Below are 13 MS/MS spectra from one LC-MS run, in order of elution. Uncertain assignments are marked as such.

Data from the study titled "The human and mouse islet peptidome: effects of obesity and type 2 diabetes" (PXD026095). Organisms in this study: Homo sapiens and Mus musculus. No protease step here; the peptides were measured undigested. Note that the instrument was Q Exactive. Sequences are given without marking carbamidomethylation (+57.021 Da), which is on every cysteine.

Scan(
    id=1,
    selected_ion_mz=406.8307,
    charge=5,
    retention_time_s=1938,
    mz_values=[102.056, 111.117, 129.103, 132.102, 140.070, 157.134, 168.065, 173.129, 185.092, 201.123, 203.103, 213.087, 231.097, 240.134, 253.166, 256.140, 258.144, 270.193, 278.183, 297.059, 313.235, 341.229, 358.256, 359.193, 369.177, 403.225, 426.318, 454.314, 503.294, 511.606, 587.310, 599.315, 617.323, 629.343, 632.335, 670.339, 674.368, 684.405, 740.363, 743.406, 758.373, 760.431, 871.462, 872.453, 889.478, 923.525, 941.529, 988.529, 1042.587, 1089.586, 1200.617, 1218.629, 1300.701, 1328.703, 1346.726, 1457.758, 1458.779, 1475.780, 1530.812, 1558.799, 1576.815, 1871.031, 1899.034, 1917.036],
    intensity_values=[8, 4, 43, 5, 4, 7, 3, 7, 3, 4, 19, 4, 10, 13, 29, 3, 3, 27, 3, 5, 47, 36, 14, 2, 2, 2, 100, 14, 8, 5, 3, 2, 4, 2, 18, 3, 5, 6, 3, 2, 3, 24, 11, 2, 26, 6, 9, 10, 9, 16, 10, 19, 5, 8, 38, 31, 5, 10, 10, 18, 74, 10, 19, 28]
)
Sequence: LRAITEKETVEKERQSI, 0.99
Chemical formula: C86H152N26O30
Identified fragments:
426.318	a4+
1576.815	y13+
313.235	a3+
1346.726	y11+
341.229	b3+
1457.758	y12-H2O+
253.166	b2-NH3+
1917.036	y16+
270.193	b2+
889.478	y7+
760.431	y6+
1218.629	y10+
203.103	int. TE-CO
1899.034	b16+
1558.799	y13-H2O+
632.335	y5+
1089.586	y9+
454.314	b4+
240.134	int. EK-H2O
871.462	y7-H2O+
988.529	y8+
1871.031	a16+
231.097	int. TE
1200.617	y10-H2O+
1475.780	y12+
1042.587	b9+
941.529	b8+
1328.703	y11-H2O+
503.294	y4+
102.056	imm. E
923.525	b8-H2O+
684.405	b6+
132.102	y1+
201.123	y2-H2O+
213.087	int. TE-H2O
258.144	int. EK
278.183	b5++
743.406	y6-NH3+
872.453	y7-NH3+
359.193	int. TEK
403.225	precursor-H2O^5

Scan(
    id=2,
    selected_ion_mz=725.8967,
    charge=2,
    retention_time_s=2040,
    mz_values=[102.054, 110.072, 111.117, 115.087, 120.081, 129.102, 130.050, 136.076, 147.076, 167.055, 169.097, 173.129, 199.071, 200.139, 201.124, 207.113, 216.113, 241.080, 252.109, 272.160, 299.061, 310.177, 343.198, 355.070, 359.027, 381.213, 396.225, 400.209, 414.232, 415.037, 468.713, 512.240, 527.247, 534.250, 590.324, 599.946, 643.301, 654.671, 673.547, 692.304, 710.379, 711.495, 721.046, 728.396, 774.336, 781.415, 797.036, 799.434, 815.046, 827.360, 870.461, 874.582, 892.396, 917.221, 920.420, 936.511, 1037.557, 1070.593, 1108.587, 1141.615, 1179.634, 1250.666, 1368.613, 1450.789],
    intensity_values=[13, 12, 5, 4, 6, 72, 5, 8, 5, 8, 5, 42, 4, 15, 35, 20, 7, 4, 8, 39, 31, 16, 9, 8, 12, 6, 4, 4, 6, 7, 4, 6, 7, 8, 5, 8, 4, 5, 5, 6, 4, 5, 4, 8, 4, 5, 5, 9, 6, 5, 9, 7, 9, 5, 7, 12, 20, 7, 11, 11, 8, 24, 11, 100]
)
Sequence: SLAAATGKQELAKY, 0.99
Chemical formula: C64H107N17O21
Identified fragments:
1450.789	precursor+
173.129	a2+
272.160	b3+
201.124	b2+
1250.666	y12+
1037.557	y9+
310.177	y2+
102.054	imm. E
936.511	y8+
1108.587	y10+
1141.615	b12+
343.198	b4+
1179.634	y11+
136.076	imm. Y
1070.593	b11+
381.213	y3+
414.232	b5+
590.324	y11++
396.225	b5-H2O+

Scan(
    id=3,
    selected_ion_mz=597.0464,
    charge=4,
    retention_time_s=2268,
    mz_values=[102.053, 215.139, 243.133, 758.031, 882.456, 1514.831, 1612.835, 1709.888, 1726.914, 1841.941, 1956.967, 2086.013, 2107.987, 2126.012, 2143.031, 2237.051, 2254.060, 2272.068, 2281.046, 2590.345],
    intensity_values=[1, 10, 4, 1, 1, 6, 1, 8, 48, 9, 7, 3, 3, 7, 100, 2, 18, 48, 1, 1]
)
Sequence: LEGEDDPDRSMKLSFRTRAY-[Amidated], 0.90
Chemical formula: C101H161N31O34S
Identified fragments:
2143.031	y18+
1726.914	y14+
2272.068	y19+
2254.060	y19-H2O+
215.139	a2+
1841.941	y15+
1709.888	y14-NH3+
2126.012	y18-NH3+
1956.967	y16+
1514.831	y12+
243.133	b2+
2086.013	y17+
882.456	y7-NH3+
102.053	imm. E
1612.835	y13-NH3+
758.031	y19+++

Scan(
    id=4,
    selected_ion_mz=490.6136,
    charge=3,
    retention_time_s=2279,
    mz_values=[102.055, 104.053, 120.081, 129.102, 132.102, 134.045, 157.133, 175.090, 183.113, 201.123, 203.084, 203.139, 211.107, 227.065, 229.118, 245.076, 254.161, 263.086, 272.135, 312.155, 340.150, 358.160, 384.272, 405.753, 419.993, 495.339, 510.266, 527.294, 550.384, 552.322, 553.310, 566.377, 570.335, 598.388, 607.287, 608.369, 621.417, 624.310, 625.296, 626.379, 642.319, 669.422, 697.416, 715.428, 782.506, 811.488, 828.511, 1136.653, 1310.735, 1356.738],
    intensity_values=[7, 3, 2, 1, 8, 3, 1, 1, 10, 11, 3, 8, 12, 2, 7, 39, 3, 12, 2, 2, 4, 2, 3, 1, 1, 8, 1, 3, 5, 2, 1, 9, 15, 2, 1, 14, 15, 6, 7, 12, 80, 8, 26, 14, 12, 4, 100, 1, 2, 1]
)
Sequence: QLERDPRIKMAL, 0.90
Chemical formula: C63H112N20O18S
Identified fragments:
828.511	y7+
642.319	b5+
697.416	int. PRIKMA
626.379	int. PRIKM
132.102	y1+
495.339	int. PRIK
203.139	y2+
102.055	imm. E
625.296	b5-NH3+
624.310	b5-H2O+
811.488	y7-NH3+
527.294	b4+
254.161	int. PR
104.053	imm. M
203.084	int. MA
272.135	int. RD
175.090	int. MA-CO
1136.653	b9+
510.266	b4-NH3+

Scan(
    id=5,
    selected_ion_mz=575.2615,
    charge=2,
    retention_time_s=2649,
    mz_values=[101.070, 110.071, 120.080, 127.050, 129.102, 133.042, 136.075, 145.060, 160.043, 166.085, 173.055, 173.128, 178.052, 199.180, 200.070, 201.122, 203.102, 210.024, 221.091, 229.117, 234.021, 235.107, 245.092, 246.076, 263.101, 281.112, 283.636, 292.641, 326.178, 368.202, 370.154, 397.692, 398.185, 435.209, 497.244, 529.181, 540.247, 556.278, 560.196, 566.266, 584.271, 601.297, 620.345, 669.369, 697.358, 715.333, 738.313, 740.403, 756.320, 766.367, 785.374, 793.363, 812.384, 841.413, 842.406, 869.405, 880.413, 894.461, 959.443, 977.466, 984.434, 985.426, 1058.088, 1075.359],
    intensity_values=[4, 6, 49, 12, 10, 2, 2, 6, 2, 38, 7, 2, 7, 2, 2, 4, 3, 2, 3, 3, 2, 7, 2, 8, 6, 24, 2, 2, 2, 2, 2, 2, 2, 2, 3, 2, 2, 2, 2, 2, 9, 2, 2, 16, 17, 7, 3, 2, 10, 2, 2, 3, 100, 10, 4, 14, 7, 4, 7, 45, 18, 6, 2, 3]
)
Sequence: GDPNRESLDF, 0.98
Chemical formula: C48H72N14O19
Identified fragments:
120.080	imm. F
977.466	y8+
166.085	y1+
281.112	y2+
984.434	b9+
697.358	int. PNRESL
869.405	b8+
841.413	a8+
756.320	b7+
880.413	y7+
173.055	b2+
959.443	y8-H2O+
263.101	y2-H2O+
145.060	a2+
201.122	int. SL
229.117	int. LD
738.313	b7-H2O+
497.244	int. PNRE
435.209	b8++
368.202	int. PNR
766.367	y6+
173.128	int. SL-CO
540.247	b5+
370.154	b7-NH3++

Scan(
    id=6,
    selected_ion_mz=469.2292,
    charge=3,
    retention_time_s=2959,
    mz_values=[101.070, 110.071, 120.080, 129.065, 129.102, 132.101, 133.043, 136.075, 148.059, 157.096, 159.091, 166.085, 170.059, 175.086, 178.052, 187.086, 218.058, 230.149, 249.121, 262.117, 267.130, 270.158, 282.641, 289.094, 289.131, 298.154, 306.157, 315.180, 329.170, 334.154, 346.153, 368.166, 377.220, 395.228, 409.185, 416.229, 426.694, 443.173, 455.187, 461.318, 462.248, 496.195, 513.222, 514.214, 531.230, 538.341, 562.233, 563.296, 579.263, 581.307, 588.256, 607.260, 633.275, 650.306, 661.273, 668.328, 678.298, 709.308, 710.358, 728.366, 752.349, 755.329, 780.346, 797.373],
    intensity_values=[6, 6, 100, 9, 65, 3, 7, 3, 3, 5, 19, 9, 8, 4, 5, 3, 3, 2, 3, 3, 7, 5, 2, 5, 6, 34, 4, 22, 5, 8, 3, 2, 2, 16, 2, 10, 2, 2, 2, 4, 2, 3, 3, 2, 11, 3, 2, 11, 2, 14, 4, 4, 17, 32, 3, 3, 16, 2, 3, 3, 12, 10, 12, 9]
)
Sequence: AGCKNFFWKTF, 0.99
Chemical formula: C68H92N16O15S
Identified fragments:
120.080	imm. F
650.306	a6+
315.180	int. WK
159.091	imm. W
678.298	b6+
395.228	y3+
581.307	y4+
563.296	y4-H2O+
531.230	b5+
416.229	int. WKT
129.065	b2+
166.085	y1+
334.154	int. FW
133.043	imm. C(cam)
267.130	y2+
289.131	int. CK
101.070	a2+
289.094	b3+
306.157	int. FW-CO
728.366	y5+
710.358	y5-H2O+
513.222	b5-H2O+
249.121	y2-H2O+
218.058	int. GC
346.153	int. GCK
661.273	b6-NH3+
262.117	int. NF
514.214	b5-NH3+
462.248	int. FWK
409.185	int. NFF
282.641	y4-NH3++
377.220	y3-H2O+
230.149	int. KT

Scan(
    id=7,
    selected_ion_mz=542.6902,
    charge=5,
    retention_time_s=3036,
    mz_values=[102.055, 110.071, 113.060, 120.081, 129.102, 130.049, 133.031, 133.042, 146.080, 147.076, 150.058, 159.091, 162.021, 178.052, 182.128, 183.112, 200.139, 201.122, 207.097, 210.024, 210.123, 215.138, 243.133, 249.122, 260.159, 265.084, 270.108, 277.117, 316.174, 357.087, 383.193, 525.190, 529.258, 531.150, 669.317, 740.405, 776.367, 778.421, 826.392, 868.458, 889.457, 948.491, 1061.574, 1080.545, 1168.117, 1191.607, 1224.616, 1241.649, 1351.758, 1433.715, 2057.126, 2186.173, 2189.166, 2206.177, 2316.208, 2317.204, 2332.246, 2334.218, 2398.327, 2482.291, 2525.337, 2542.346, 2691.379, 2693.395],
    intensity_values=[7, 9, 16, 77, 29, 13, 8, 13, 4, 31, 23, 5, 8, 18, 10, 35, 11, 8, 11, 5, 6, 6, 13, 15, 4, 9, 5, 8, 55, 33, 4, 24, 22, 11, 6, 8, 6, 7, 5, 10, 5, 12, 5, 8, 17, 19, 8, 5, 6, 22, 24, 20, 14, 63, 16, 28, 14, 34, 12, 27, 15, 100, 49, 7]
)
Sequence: QVFEGQNRIHLEIKQLNRQLDM, 0.90
Chemical formula: C117H193N37O35S
Identified fragments:
2542.346	b21-H2O+
120.081	imm. F
2206.177	y18+
2317.204	y19-H2O+
2482.291	y20+
150.058	y1+
1433.715	b12-H2O+
2186.173	b18-H2O+
1191.607	b10-H2O+
1168.117	y19++
249.122	int. FE-CO
2332.246	b19+
2189.166	y18-NH3+
243.133	int. LE
200.139	a2+
110.071	imm. H
265.084	y2+
277.117	int. FE
102.055	imm. E
210.123	b2-H2O+
776.367	y6+
215.138	int. LE-CO
1241.649	y20++
889.457	y7+

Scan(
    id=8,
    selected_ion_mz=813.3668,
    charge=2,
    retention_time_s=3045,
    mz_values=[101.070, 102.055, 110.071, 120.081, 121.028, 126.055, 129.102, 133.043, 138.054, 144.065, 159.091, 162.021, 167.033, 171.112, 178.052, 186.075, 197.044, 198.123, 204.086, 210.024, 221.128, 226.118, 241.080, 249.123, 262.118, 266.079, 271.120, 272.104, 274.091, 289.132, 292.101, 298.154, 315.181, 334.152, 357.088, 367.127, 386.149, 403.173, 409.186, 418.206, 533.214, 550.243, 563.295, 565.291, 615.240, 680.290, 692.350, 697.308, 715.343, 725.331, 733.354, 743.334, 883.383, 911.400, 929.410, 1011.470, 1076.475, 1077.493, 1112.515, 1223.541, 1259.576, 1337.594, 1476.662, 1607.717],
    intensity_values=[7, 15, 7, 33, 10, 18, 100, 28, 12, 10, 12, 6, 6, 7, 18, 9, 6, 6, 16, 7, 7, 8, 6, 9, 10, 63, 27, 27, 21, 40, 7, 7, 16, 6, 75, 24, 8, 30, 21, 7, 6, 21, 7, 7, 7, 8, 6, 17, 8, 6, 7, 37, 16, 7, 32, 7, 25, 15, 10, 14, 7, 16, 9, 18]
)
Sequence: CKNFFWKTFTSC, 0.99
Chemical formula: C75H104N18O19S2
Identified fragments:
266.079	y2+
289.132	b2+
743.334	y6+
120.081	imm. F
929.410	y7+
403.173	b3+
133.043	a1+
272.104	b2-NH3+
271.120	b2-H2O+
1076.475	y8+
367.127	y3+
550.243	b4+
409.186	int. NFF
697.308	b5+
883.383	b6+
315.181	int. WK
1337.594	y10+
1223.541	y9+
159.091	imm. W
262.118	int. NF
1112.515	b8+
249.123	int. TF
386.149	b3-NH3+
715.343	b11-H2O++
680.290	b5-NH3+
615.240	y5+
733.354	y11++
221.128	int. TF-CO
1011.470	b7+
1259.576	b9+
911.400	y7-H2O+
563.295	int. FWKT
334.152	int. FW
725.331	y6-H2O+
533.214	b4-NH3+

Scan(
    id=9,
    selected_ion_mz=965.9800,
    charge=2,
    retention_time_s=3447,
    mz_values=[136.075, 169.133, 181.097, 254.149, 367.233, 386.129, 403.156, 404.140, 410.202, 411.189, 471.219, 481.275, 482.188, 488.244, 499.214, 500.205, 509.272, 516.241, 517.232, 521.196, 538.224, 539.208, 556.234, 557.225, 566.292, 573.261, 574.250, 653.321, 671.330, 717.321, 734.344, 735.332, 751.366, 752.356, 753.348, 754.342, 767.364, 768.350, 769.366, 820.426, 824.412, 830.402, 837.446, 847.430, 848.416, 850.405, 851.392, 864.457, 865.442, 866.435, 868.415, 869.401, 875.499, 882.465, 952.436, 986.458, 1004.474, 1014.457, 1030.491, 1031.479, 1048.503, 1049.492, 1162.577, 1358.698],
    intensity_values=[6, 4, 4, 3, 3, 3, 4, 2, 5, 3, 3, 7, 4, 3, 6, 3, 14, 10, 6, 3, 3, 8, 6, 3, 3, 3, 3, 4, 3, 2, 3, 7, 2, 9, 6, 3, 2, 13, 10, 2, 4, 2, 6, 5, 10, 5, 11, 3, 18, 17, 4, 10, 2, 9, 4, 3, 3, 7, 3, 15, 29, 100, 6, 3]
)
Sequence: SSNNLGPVLPPTNVGSNTY, 0.90
Chemical formula: C83H131N23O30
Identified fragments:
1049.492	y10+
865.442	b9-NH3+
1031.479	y10-H2O+
509.272	int. PPTNV
516.241	b5+
882.465	b9+
752.356	b8-NH3+
136.075	imm. Y
1162.577	y11+
499.214	b5-NH3+
556.234	b6-NH3+
410.202	int. PPTN
403.156	b4+
952.436	y9+
566.292	int. PPTNVG
573.261	b6+
254.149	int. GPV
754.342	y7+
1358.698	y13+
864.457	b9-H2O+
488.244	a5+
386.129	b4-NH3+
367.233	int. LGPV
751.366	b8-H2O+

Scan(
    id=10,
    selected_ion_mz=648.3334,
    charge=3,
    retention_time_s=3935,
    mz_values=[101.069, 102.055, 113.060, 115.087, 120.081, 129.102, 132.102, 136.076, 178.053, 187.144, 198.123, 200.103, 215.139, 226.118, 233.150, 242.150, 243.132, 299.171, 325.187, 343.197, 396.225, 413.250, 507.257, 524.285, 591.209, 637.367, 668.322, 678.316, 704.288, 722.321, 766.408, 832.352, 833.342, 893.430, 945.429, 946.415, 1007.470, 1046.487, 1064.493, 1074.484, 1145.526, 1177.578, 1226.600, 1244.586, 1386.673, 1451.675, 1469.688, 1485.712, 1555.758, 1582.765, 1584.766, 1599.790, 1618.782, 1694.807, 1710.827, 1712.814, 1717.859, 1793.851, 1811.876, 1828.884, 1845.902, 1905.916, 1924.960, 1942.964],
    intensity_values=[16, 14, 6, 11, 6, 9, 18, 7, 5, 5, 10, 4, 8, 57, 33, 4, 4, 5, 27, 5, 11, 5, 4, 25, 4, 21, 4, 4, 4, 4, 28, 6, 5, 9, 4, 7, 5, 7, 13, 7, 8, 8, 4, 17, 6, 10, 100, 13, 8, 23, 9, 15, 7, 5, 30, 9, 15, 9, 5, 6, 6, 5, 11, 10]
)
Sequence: unknown

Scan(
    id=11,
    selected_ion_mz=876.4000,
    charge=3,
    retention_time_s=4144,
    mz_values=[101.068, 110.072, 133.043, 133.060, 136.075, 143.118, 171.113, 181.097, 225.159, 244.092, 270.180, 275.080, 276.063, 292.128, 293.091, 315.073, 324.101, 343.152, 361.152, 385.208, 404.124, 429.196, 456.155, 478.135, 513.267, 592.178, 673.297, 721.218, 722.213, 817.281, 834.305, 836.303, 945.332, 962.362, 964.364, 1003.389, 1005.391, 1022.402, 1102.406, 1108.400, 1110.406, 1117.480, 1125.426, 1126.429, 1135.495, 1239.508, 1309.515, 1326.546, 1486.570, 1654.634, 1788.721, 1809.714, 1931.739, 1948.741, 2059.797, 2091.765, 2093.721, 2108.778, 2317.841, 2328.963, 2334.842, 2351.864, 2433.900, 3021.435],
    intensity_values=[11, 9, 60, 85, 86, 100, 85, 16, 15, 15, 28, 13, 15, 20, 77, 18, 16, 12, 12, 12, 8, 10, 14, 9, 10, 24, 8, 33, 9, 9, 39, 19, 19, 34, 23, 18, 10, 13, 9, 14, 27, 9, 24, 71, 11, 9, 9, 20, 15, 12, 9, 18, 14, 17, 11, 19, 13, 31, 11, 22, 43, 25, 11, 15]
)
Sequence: unknown

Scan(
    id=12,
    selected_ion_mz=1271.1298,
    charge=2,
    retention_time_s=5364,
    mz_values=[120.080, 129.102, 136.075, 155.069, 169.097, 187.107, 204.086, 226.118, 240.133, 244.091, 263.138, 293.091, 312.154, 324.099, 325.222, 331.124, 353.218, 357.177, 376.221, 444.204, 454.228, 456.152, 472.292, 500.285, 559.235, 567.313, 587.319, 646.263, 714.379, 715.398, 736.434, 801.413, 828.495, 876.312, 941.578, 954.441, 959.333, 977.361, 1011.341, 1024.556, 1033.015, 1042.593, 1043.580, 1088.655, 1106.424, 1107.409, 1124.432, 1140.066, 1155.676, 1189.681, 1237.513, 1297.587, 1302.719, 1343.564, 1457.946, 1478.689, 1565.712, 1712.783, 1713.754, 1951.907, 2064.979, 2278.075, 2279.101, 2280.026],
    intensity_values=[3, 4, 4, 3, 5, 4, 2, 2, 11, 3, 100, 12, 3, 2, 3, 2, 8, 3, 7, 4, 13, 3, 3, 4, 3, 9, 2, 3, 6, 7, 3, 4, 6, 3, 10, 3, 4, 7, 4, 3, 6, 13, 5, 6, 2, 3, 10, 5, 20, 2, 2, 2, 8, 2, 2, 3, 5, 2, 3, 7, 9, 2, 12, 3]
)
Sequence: DVPAALFSKLLFTDDSDSENLPF, 0.90
Chemical formula: C116H173N25O39
Identified fragments:
263.138	y2+
1155.676	b11+
1042.593	b10+
454.228	b5+
2279.101	b21+
240.133	int. PAA
567.313	b6+
353.218	int. PAAL
376.221	y3+
714.379	b7+
169.097	int. PA
187.107	a2+
500.285	int. PAALF
801.413	b8+
444.204	int. SENL
120.080	imm. F
312.154	b3+
244.091	int. EN
357.177	int. ENL
331.124	int. SEN
587.319	int. PAALFS

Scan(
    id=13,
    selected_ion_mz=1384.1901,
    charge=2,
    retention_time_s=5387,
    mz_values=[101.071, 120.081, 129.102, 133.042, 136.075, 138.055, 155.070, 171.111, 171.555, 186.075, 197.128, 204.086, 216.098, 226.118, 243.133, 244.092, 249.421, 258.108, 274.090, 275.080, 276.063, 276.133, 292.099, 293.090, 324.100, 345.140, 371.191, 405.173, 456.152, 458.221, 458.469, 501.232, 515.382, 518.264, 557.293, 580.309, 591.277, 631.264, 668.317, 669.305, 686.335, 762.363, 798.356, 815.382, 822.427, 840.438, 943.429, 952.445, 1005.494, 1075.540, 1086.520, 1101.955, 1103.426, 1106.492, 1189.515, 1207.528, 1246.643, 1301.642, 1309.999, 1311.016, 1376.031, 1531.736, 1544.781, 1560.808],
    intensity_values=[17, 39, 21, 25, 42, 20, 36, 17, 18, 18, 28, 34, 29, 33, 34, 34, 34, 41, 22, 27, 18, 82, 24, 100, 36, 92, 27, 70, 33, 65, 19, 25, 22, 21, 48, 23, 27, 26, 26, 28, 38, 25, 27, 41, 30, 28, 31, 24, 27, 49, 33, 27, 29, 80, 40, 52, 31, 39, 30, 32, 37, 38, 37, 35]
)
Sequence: TNEIVEEQYTPQSLATLESVFQEL-[Amidated], 0.90
Chemical formula: C122H191N29O44
Identified fragments:
345.140	b3+
1106.492	b9+
405.173	int. FQE
458.221	b4+
1207.528	b10+
557.293	b5+
136.075	imm. Y
815.382	b7+
1189.515	b10-H2O+
120.081	imm. F
686.335	b6+
1560.808	y14+
943.429	b8+
216.098	b2+
669.305	b6-NH3+
371.191	y3-NH3+
798.356	b7-NH3+
668.317	b6-H2O+
518.264	y4-NH3+
101.071	imm. Q